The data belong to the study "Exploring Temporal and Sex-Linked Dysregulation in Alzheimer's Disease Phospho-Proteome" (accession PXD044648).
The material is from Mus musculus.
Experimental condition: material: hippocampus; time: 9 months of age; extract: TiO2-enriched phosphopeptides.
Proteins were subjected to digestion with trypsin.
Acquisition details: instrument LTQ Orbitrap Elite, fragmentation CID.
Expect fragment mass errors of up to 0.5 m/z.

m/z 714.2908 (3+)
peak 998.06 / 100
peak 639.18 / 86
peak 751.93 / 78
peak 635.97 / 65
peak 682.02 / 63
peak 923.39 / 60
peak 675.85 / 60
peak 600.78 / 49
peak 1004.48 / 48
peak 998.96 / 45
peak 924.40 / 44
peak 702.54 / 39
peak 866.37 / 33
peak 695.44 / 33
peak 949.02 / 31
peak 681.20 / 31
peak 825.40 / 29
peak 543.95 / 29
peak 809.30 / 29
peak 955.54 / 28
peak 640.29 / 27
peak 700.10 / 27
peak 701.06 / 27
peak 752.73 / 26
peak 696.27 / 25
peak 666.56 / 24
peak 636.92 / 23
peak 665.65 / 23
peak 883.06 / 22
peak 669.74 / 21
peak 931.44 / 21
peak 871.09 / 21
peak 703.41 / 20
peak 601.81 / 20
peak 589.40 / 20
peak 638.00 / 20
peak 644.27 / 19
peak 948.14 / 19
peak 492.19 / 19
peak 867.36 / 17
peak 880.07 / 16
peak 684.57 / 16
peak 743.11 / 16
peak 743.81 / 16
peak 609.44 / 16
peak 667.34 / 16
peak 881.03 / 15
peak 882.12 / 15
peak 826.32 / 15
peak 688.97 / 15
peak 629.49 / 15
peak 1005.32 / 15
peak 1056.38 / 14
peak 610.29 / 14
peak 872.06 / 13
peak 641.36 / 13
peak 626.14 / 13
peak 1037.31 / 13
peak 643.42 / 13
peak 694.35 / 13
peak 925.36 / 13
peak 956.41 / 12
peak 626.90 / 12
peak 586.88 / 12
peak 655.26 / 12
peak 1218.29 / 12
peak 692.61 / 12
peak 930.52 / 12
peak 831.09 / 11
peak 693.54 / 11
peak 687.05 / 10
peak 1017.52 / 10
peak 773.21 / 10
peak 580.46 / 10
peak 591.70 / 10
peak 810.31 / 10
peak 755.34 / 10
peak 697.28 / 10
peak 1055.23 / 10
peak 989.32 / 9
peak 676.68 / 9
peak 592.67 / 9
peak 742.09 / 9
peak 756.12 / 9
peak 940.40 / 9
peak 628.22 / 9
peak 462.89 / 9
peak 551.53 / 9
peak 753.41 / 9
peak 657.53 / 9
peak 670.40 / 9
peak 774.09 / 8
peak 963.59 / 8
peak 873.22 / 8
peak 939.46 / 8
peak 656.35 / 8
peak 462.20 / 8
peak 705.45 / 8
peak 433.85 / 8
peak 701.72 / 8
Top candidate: GASS[Phospho]PDM[Oxidation]EPSYGGGLFDMVK
P(correct): 0.80
Lower-ranked matches: GAS[Phospho]SPDM[Oxidation]EPSYGGGLFDMVK (confidence 0.20)
These differ only in where the modification sits.
Protein: Auxilin (Dnajc6, Q80TZ3)
Position in protein: 33-52
Protein's organism: Mus musculus
Matched peaks for the leading candidate:
| m/z | ion |
|---|---|
| 433.85 | y8 2+ |
| 492.19 | y4 |
| 543.95 | y10 2+ |
| 600.78 | b11-H2O 2+ |
| 635.97 | y12 2+ |
| 639.18 | y5 |
| 640.29 | y5 isotope |
| 682.02 | parent-H3PO4 3+ |
| 695.44 | b14 2+ |
| 742.09 | b7 |
| 751.93 | b15 2+ |
| 773.21 | b8-H3PO4 |
| 809.30 | y7 |
| 810.31 | y7 isotope |
| 825.40 | b16 2+ |
| 866.37 | y8 |
| 867.36 | y8 isotope |
| 880.07 | y16 2+ |
| 923.39 | y9 |
| 924.40 | y9 isotope |
| 949.02 | b19-H3PO4 2+ |
| 963.59 | y17 2+ |
| 998.06 | b19 2+ |
| 1055.23 | b10 |
| 1218.29 | b11 |